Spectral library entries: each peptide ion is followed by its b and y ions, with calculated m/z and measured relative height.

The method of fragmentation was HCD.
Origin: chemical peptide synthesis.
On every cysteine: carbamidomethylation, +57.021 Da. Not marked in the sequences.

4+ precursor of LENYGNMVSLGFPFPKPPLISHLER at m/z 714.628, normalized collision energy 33
175.119  1000 "y1+"; 243.134  3200 "b2+"; 277.656  200 "y4++"; 304.162  300 "y2+"; 321.172  300 "y5++";
357.177  1999 "b3+"; 377.714  100 "y6++"; 417.246  400 "y3+"; 429.591  300 "y11+++"; 482.782  800 "y8++";
510.965  800 "y13+++"; 520.240  500 "b4+"; 531.309  9999 "y9++"; 554.305  600 "y4+"; 559.987  200 "y14+++";
577.262  100 "b5+"; 595.356  400 "y10++"; 616.689  100 "y16+++"; 641.337  1300 "y5+"; 643.883  2800 "y11++";
691.305  600 "b6+"; 717.417  700 "y12++"; 754.421  600 "y6+"; 765.943  3300 "y13++"; 822.345  600 "b7+";
839.477  700 "y14++"; 867.505  200 "y7+"; 867.988  1800 "y15++"; 921.413  200 "b8+"; 924.530  700 "y16++";
964.557  1100 "y8+"; 968.046  2700 "y17++"; 1017.580  900 "y18++"; 1061.610  6000 "y9+"; 1083.101  200 "y19++";
1168.633  300 "y21++"; 1189.705  300 "y10+"; 1286.758  1800 "y11+"; 1433.826  200 "y12+"; 1530.879  700 "y13+"

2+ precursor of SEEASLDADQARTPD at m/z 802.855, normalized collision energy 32
134.045  100 "y1+"; 217.082  8197 "b2+"; 231.098  5497 "y2+"; 332.145  1600 "y3+"; 346.124  5800 "b3+";
417.162  2099 "b4+"; 488.246  2500 "y4+"; 504.194  1000 "b5+"; 551.262  200 "y10++"; 559.283  2600 "y5+";
594.778  100 "y11++"; 617.278  300 "b6+"; 687.342  3798 "y6+"; 732.305  300 "b7+"; 759.339  200 "y14++";
802.369  4499 "y7+"; 873.406  5400 "y8+"; 918.369  100 "b9+"; 988.433  9999 "y9+"; 1101.517  4499 "y10+";
1117.464  100 "b11+"; 1188.549  6498 "y11+"; 1259.586  2700 "y12+"; 1273.566  1200 "b12+"; 1374.613  1200 "b13+";
1388.629  1200 "y13+"

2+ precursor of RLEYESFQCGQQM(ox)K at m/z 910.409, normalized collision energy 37
147.113  3100 "y1+"; 270.192  1100 "b2+"; 294.148  3701 "y2+"; 399.235  4099 "b3+"; 422.207  400 "y3+";
463.224  400 "b7++"; 527.254  400 "b8++"; 562.298  1800 "b4+"; 607.287  1300 "y5+"; 691.341  6201 "b5+";
763.838  300 "b12++"; 767.317  400 "y6+"; 778.373  5497 "b6+"; 925.441  6899 "b7+"; 1053.500  9999 "b8+";
1213.531  2700 "b9+"; 1270.552  4799 "b10+"; 1398.611  5698 "b11+"; 1526.669  1800 "b12+"

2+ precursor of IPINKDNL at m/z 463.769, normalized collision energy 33
132.102  500 "y1+"; 211.144  2199 "b2+"; 246.145  200 "y2+"; 398.222  300 "b7++"; 407.227  9999 "y7++";
489.267  1300 "y4+"; 566.366  100 "b5+"; 603.310  5497 "y5+"; 716.394  3200 "y6+"; 795.436  300 "b7+";
813.446  2900 "y7+"

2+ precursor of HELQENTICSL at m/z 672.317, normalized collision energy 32
110.071  1400 "immonium H"; 132.102  3200 "y1+"; 219.134  7797 "y2+"; 267.109  2300 "b2+"; 319.151  400 "b5++";
376.172  600 "b6++"; 379.165  9101 "y3+"; 380.193  1200 "b3+"; 426.696  6699 "b7++"; 483.238  300 "b8++";
508.251  3300 "b4+"; 637.294  3300 "b5+"; 751.337  4299 "b6+"; 852.385  9999 "b7+"; 965.469  6601 "b8+";
1125.499  2600 "b9+"; 1212.531  400 "b10+"

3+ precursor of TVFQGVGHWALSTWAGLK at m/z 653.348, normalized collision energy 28
147.113  200 "y1+"; 201.123  2900 "b2+"; 317.218  300 "y3+"; 348.192  300 "b3+"; 388.255  300 "y4+";
542.272  100 "b10++"; 574.335  300 "y5+"; 635.341  400 "y11++"; 663.851  600 "y12++"; 675.382  300 "y6+";
713.385  300 "y13++"; 741.896  3999 "y14++"; 762.414  900 "y7+"; 805.926  900 "y15++"; 826.421  100 "b8+";
849.923  200 "b16++"; 875.499  800 "y8+"; 879.460  9999 "y16++"; 928.994  200 "y17++"; 946.536  900 "y9+";
1083.537  100 "b10+"; 1132.615  600 "y10+"; 1326.695  200 "y12+"

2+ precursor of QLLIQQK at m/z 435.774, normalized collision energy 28
147.113  1700 "y1+"; 242.150  2300 "b2+"; 258.661  300 "y4++"; 275.171  2300 "y2+"; 315.203  1700 "y5++";
355.234  1300 "b3+"; 403.230  5297 "y3+"; 468.318  200 "b4+"; 516.314  8300 "y4+"; 629.398  9999 "y5+";
724.435  500 "b6+"; 742.482  1200 "y6+"

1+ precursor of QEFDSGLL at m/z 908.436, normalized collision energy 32
245.186  800 "y2+"; 258.108  9999 "b2+"; 405.177  3300 "b3+"; 664.257  1800 "b6+"; 777.341  1800 "b7+";
780.377  800 "y7+"

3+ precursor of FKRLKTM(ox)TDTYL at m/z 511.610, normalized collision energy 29
132.102  6699 "y1+"; 276.171  100 "b2+"; 295.165  800 "y2+"; 432.272  300 "b3+"; 461.271  100 "b7++";
511.794  400 "b8++"; 545.356  200 "b4+"; 569.308  1400 "b9++"; 619.832  8100 "b10++"; 673.451  300 "b5+";
701.363  9999 "b11++"; 774.498  100 "b6+"; 921.534  100 "b7+"; 1137.609  100 "b9+"